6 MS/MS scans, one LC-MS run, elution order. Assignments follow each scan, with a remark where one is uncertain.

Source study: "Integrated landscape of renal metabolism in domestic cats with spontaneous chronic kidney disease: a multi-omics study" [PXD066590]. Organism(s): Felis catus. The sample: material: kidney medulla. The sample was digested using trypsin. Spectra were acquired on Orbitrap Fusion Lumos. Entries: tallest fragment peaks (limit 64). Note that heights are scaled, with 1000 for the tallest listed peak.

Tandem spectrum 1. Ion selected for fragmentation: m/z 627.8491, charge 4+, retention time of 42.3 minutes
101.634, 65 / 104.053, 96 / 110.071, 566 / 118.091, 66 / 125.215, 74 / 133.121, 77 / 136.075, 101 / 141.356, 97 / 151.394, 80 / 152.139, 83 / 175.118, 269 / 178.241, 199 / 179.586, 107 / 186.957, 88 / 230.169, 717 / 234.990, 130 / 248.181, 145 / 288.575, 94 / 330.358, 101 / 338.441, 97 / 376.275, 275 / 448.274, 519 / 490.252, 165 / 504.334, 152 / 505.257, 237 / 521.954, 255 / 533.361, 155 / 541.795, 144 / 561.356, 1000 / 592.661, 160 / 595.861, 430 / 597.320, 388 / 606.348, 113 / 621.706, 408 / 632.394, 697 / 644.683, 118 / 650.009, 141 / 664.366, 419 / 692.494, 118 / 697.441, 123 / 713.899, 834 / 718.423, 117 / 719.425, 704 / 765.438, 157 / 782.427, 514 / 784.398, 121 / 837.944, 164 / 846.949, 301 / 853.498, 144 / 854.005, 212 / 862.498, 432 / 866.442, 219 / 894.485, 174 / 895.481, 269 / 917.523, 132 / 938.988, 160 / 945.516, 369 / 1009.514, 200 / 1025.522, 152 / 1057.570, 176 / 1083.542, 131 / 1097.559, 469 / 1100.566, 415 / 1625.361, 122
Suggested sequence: (+229.16)-AFLASPEHVNRPINGN(+0.98)GK(+229.16)Q
Assignment confidence: 0.70
Also possible: (+229.16)-AFLASPEHVNRPIN(+0.98)GNGK(+229.16)Q [0.10]; (+229.16)-AFLASPEHVNRPINGNGK(+229.16)Q(+0.98) [0.05]
The peaks do not settle the modification site.
Protein: glutathione transferase (GSTP1, A0ABI7Z468)
Fragment ions under the best match: [(110.071, "immonium H"), (230.169, "cleaved tag"), (448.274, "b2"), (504.334, "y2"), (521.954, "y12³⁺"), (533.361, "a3"), (541.795, "b8²⁺"), (561.356, "b3"), (592.661, "b14³⁺"), (597.320, "y14³⁺"), (632.394, "b4"), (650.009, "b16³⁺"), (664.366, "y10²⁺"), (713.899, "y11²⁺"), (719.425, "b5"), (782.427, "y12²⁺"), (837.944, "y13-H2O²⁺"), (846.949, "y13²⁺"), (895.481, "y14²⁺"), (917.523, "a7"), (938.988, "y15²⁺"), (945.516, "b7"), (1057.570, "y8")]

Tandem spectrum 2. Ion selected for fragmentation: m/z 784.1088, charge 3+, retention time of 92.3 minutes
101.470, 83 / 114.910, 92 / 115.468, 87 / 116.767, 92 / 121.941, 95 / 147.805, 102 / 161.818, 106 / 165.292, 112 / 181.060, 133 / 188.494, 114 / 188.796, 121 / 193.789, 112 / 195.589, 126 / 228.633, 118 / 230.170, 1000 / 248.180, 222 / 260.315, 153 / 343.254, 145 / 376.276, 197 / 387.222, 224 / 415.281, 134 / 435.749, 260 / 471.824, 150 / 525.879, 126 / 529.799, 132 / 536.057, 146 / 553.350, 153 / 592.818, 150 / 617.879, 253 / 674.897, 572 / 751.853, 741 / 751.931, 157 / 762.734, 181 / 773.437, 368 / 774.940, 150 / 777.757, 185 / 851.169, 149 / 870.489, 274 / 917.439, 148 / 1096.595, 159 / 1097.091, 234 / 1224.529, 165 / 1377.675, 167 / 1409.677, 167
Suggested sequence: (+229.16)-LK(+229.16)EIYENMPPGENK(+229.16) picked at isotope +1
Assignment confidence: 0.99
Also possible: n/a
Protein: 26S proteasome non-ATPase regulatory subunit 2 (PSMD2, A0ABI7YNY0); Order taken from the database: K2-E3, P10-N13
Fragment ions: [(230.170, "cleaved tag"), (343.254, "b1"), (376.276, "y1"), (387.222, "y5²⁺"), (415.281, "b3²⁺"), (435.749, "y6²⁺"), (471.824, "b4²⁺"), (553.350, "b5²⁺"), (617.879, "b6²⁺"), (674.897, "b7²⁺"), (773.437, "y5"), (870.489, "y6")]

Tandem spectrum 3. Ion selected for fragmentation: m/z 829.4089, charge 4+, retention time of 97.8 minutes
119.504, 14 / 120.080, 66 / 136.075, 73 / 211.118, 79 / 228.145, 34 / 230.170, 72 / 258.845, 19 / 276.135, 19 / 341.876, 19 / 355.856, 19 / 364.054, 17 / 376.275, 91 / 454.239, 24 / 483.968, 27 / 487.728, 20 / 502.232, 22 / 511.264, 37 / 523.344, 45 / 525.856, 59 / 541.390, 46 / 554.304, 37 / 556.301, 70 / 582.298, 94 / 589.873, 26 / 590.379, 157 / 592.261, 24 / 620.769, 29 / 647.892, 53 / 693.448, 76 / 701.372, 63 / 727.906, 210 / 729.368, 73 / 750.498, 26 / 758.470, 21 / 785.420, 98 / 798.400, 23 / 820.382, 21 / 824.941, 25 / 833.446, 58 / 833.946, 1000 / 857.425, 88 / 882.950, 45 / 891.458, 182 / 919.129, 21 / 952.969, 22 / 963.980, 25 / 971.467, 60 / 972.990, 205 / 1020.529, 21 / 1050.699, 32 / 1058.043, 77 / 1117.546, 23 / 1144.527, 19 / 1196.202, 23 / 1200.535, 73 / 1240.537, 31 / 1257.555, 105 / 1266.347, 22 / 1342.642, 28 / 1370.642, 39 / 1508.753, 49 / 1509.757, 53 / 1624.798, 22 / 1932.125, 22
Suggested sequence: ARPEGAFQNNDGLYDPDC(+57.02)DEK(+229.16)GLFK(+229.16)
Assignment confidence: 0.99
Also possible: n/a
Mass error: -0.4 ppm; Protein: Epithelial cell adhesion molecule (EPCAM, A0ABI7X5K1); Order taken from the database: A1-R2, P3-E4, N10-D11, G22-L23
Fragment ions: [(120.080, "immonium F"), (136.075, "immonium Y"), (211.118, "b2-NH3"), (228.145, "b2"), (230.170, "cleaved tag"), (276.135, "internal FQ"), (376.275, "y1"), (454.239, "b4"), (502.232, "internal PEGAF"), (511.264, "b5"), (523.344, "y2"), (525.856, "y5²⁺"), (554.304, "a6"), (556.301, "y10³⁺"), (582.298, "b6"), (590.379, "y6²⁺"), (592.261, "b11-NH3²⁺"), (620.769, "b12-NH3²⁺"), (647.892, "y7²⁺"), (693.448, "y4"), (701.372, "a7"), (727.906, "y8²⁺"), (729.368, "b7"), (785.420, "y9²⁺"), (824.941, "y10-H2O²⁺"), (833.946, "y10²⁺"), (857.425, "b8"), (882.950, "y11-NH3²⁺"), (891.458, "y11²⁺"), (963.980, "y12-H2O²⁺"), (971.467, "b9"), (972.990, "y12²⁺"), (1020.529, "y13-H2O²⁺"), (1050.699, "y5"), (1058.043, "y14²⁺"), (1200.535, "b11"), (1240.537, "b12-NH3"), (1257.555, "b12"), (1342.642, "a13"), (1370.642, "b13")]

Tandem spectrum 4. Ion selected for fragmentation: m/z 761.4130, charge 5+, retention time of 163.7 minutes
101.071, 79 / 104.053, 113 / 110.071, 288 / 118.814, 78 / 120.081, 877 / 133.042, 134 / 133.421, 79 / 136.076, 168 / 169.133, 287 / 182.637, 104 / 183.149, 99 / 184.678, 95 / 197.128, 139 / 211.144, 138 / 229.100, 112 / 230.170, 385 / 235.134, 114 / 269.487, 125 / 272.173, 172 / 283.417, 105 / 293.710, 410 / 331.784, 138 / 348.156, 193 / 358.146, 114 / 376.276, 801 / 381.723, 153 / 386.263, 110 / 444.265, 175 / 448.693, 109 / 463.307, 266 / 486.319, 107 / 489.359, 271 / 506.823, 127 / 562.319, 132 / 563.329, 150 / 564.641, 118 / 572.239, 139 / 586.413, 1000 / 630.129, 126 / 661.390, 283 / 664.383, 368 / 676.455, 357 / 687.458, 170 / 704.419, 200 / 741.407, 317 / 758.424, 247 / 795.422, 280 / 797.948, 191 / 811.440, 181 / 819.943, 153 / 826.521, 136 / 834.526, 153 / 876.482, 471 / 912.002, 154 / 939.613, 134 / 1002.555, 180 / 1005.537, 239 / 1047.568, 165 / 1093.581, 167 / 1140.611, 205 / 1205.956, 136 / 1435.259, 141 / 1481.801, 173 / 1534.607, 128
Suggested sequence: (+229.16)-QIETGPFLEAVSHLPPFFDC(+57.02)LGSPVFTPIK(+229.16) picked at isotope +1
Assignment confidence: 0.90
Also possible: n/a
Protein: Glycolipid transfer protein (GLTP, A0ABI7Y583); Order taken from the database: Q1-G5, P6-F7, L8-H13, P15-V25
Fragment ions: [(101.071, "immonium Q"), (110.071, "immonium H"), (120.081, "immonium F"), (133.042, "immonium C(cam)"), (169.133, "internal PV-CO"), (183.149, "internal LP-CO"), (197.128, "internal PV"), (211.144, "internal LP"), (230.170, "cleaved tag"), (293.710, "y3²⁺"), (376.276, "y1"), (489.359, "y2"), (506.823, "y7-H2O²⁺"), (586.413, "y3"), (687.458, "y4"), (741.407, "b5-NH3"), (758.424, "b5"), (819.943, "b13²⁺"), (834.526, "y5"), (876.482, "b14²⁺"), (1002.555, "b7")]

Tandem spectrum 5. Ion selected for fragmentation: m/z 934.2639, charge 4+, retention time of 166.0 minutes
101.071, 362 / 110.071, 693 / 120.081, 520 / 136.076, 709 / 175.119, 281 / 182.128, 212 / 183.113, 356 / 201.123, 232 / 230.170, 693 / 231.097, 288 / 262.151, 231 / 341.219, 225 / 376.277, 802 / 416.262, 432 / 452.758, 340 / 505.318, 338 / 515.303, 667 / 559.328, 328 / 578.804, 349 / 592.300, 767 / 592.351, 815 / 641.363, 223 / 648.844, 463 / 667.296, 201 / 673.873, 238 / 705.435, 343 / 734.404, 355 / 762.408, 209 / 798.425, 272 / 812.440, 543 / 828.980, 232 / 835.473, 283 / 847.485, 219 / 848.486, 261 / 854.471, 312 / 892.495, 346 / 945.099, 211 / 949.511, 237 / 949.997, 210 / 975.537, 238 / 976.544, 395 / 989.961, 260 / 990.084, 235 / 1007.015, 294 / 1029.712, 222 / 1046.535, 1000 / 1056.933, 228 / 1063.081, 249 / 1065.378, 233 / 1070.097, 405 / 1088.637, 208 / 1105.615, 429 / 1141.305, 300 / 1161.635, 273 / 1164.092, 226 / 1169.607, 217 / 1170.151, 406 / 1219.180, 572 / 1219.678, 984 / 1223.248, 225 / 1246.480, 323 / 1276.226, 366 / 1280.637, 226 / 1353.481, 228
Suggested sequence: (+229.16)-LGDPAEYAHLVQAIIENPFINGEVIRLDGAIR picked at isotope +1
Assignment confidence: 0.90
Also possible: n/a
Protein: Ketoreductase domain-containing protein (HSD17B10, A0ABI7W894); Order taken from the database: L1-D3, P4-E6, Y7-A8, V11-Q12, I15-E16, P18-D28, G29-I31
Fragment ions: [(101.071, "immonium Q"), (110.071, "immonium H"), (120.081, "immonium F"), (136.076, "immonium Y"), (175.119, "y1"), (230.170, "cleaved tag"), (341.219, "internal LVQ"), (416.262, "y4"), (515.303, "b3"), (592.300, "b9²⁺"), (648.844, "b10²⁺"), (762.408, "b12²⁺"), (812.440, "b6"), (835.473, "y15²⁺"), (854.471, "b14²⁺"), (892.495, "y16²⁺"), (975.537, "b16²⁺"), (1046.535, "b8"), (1070.097, "y19²⁺"), (1105.615, "y20²⁺"), (1219.180, "y22²⁺"), (1219.678, "y22²⁺+i")]

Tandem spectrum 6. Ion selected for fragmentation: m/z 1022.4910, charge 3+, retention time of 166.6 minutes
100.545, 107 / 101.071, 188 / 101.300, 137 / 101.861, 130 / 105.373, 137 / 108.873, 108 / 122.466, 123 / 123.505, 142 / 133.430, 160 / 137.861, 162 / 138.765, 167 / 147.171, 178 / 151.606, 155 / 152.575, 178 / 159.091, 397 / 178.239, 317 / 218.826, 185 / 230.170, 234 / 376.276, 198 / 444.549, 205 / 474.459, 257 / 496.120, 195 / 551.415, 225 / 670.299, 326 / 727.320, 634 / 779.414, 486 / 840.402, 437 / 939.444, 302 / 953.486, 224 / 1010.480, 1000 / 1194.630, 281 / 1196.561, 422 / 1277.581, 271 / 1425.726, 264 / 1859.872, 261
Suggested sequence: (+229.16)-VFSSEC(+57.02)AWQC(+57.02)VSEALQILGGSGYMR picked at isotope +1
Assignment confidence: 0.90
Also possible: n/a
Protein: Acyl-CoA dehydrogenase family member 9 (ACAD9, A0ABI7WV24); Order taken from the database: V1-E5, Q9-A14, L15-Q16, G20-R25
Fragment ions: [(101.071, "immonium Q"), (159.091, "immonium W"), (230.170, "cleaved tag"), (670.299, "y6"), (727.320, "y7"), (779.414, "b5"), (840.402, "y8"), (939.444, "b6"), (953.486, "y9"), (1010.480, "b7"), (1194.630, "y11"), (1196.561, "b8")]